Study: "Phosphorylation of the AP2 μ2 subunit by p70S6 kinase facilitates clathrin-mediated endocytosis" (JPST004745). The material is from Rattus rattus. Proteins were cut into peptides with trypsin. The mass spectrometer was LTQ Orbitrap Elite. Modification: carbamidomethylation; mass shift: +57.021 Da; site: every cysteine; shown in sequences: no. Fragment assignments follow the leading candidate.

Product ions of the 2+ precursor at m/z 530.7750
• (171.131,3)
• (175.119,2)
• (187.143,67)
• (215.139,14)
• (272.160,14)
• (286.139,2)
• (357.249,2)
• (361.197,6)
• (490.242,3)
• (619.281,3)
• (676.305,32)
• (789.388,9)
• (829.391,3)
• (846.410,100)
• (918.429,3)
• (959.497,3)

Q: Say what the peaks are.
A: {"y1": 175.12, "a2": 187.14, "b2": 215.14, "b3": 272.16, "y2": 361.20, "y3": 490.24, "y4": 619.28, "y5": 676.31, "y6": 789.39, "y7": 846.41, "y8": 959.50}

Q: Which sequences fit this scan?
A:
- TLGLGQ[Deamidated]EWR, probability 99%

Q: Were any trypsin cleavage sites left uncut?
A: Zero.